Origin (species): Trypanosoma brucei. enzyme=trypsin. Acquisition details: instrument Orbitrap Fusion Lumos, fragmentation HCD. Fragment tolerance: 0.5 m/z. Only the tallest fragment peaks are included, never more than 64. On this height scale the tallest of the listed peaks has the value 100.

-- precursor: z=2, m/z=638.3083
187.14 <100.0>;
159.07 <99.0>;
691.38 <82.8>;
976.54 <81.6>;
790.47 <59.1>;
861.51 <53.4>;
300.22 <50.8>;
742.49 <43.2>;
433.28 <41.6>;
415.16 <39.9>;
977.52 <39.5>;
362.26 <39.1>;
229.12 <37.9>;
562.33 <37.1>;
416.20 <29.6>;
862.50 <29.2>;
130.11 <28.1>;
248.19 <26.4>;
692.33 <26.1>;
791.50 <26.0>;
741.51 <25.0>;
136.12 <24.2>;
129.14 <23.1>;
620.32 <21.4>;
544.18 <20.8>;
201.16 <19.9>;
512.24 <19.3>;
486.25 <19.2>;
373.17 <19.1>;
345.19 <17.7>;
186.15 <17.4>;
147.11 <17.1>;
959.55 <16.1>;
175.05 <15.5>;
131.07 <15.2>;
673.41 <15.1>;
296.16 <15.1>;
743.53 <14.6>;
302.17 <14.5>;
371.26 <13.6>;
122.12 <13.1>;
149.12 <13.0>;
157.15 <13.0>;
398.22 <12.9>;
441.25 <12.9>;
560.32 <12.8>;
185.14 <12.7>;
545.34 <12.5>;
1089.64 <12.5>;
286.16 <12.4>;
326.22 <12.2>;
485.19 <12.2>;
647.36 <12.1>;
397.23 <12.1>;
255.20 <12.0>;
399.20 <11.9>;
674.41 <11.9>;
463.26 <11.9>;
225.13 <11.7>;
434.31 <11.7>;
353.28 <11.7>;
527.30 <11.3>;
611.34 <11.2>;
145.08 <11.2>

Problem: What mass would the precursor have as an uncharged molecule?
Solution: 1274.602 Da, i.e. (m/z − 1.00728) × 2.

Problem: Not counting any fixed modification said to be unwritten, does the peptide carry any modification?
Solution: The answer is no.

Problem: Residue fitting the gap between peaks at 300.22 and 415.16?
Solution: gap=114.94; residue=aspartate (D); residue mass=115.03

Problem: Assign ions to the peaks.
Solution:
129.14  y1-H2O
130.11  y1-NH3
147.11  y1
159.07  a2
187.14  b2
248.19  y2
300.22  b3
345.19  y3-NH3
362.26  y3
397.23  b4-H2O
415.16  b4
433.28  y4
434.31  y4 isotope
486.25  b5
562.33  y5
673.41  y6-H2O
691.38  y6
692.33  y6 isotope
790.47  y7
791.50  y7 isotope
861.51  y8
862.50  y8 isotope
976.54  y9
977.52  y9 isotope
1089.64  y10

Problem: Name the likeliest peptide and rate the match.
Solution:
1. DALDAVEEANTK 0.99

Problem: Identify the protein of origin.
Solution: Uncharacterized protein (Tb07.26A24.90, Q57XA7), residues 67 to 78.

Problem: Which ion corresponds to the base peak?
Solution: The peak at m/z 187.14 is assigned to b2, which represents the first 2 residues (DA), charge 1+.

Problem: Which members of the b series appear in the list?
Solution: b2, b3, b4 and b5.